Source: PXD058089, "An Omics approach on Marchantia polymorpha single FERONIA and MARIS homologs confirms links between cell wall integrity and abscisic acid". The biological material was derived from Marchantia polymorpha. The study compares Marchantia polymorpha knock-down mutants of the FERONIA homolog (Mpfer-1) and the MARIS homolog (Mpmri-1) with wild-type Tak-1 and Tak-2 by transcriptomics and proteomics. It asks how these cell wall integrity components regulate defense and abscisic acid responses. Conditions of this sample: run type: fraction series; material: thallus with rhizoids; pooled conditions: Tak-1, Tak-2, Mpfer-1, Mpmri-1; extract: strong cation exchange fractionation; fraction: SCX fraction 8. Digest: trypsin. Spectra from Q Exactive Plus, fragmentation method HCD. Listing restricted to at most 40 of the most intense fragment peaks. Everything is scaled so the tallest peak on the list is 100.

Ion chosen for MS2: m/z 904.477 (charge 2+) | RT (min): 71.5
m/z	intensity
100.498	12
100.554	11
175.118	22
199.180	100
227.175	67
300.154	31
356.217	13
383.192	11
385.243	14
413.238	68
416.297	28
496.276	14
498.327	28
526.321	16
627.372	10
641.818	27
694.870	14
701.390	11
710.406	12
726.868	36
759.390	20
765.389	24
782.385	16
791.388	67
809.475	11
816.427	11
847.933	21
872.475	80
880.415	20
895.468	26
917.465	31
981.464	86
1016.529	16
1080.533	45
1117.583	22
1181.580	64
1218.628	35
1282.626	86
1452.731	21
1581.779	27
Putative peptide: IIEGLTTVTDM(+15.99)SDKLR (prob. 99%)
Elemental formula: C76H134N20O28S
Monoisotopic mass: 1806.9397 Da
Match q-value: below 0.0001
Organism: Marchantia polymorpha
Precursor neutral mass: 1806.939 Da
Stretches of unproven order: M11-D13, K14-L15
Annotation: y1 = 175.118, a2 = 199.180, b2 = 227.175, internal-IEG = 300.154, b3 = 356.217, a4 = 385.243, b4 = 413.238, y3 = 416.297, a5 = 498.327, b5 = 526.321, b6 = 627.372, y11++ = 641.818, y13-CH4SO++ = 694.870, y6-CH4SO = 701.390, b7-H2O = 710.406, y13++ = 726.868, y14-CH4SO++ = 759.390, y6 = 765.389, y14-H2O++ = 782.385, y14++ = 791.388, b8-H2O = 809.475, y15++ = 847.933, prec-CH4SO++ = 872.475, y7 = 880.415, prec-H2O++ = 895.468, y8-CH4SO = 917.465, y8 = 981.464, y9-CH4SO = 1016.529, y9 = 1080.533, y10-CH4SO = 1117.583, y10 = 1181.580, y11-CH4SO = 1218.628, y11 = 1282.626, y13 = 1452.731, y14 = 1581.779